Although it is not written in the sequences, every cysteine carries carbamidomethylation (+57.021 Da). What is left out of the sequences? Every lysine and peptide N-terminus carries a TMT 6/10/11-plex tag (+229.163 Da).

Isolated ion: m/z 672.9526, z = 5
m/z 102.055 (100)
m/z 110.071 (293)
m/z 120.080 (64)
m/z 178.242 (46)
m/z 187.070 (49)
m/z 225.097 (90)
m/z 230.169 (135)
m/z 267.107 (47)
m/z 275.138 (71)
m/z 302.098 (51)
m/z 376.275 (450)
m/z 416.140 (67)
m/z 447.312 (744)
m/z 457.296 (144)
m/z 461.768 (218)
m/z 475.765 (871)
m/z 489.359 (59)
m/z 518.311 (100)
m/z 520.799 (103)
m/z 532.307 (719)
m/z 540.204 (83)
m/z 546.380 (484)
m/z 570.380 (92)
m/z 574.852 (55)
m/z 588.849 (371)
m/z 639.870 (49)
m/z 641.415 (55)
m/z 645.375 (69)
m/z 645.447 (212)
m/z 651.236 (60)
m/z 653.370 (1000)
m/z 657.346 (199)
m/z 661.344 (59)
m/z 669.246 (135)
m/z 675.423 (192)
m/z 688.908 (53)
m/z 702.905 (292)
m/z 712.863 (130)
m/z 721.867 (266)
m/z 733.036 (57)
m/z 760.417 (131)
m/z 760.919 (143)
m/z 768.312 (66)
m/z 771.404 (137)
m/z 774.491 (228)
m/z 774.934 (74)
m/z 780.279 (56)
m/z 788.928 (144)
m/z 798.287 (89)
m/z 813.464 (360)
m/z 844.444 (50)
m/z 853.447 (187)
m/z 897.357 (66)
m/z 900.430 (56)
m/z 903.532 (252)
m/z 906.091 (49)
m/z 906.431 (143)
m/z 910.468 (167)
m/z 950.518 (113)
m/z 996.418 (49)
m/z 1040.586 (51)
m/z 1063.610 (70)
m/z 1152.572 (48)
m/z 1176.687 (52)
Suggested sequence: AGVLAGDHLIEVN[+0.9840]GENVEDASHEEVVAK - 99%
Molecular formula: C139[13C]8H236N36[15N]2O51; Mass error: +0.5 ppm; Share of listed intensity explained: 83%; Bond coverage: 22 of 27; Measured neutral mass: 3359.727 Da; Order not shown by the fragments: A1-V3, G6-D7, D19-S21
Peak identities: [(102.055, "imm E"), (110.071, "imm H"), (187.070, "internal GE"), (225.097, "internal SH"), (230.169, "cleaved tag"), (267.107, "internal HE"), (302.098, "internal N[+0.9840]GE"), (376.275, "y1"), (416.140, "internal N[+0.9840]GEN"), (447.312, "y2"), (457.296, "b3"), (475.765, "b8++"), (520.799, "y7++"), (532.307, "b9++"), (546.380, "y3"), (570.380, "b4"), (588.849, "b10++"), (641.415, "b5"), (645.447, "y4"), (653.370, "b11++"), (657.346, "y10++"), (702.905, "b12++"), (712.863, "y11-H2O++"), (721.867, "y11++"), (760.417, "b13++"), (760.919, "b13++ iso1"), (771.404, "y12++"), (774.491, "y5"), (788.928, "b14++"), (813.464, "b7"), (844.444, "b15-H2O++"), (853.447, "b15++"), (903.532, "y6"), (906.091, "b24+++"), (906.431, "b24+++ iso1"), (910.468, "b16++"), (950.518, "b8"), (1040.586, "y7"), (1063.610, "b9"), (1176.687, "b10")]

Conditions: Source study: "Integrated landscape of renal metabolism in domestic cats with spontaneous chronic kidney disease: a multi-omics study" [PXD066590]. Sample source (organism): Felis catus. Conditions of this sample: material: kidney cortex. Peptides were generated by digestion with trypsin. For these measurements the instrument was Orbitrap Fusion Lumos.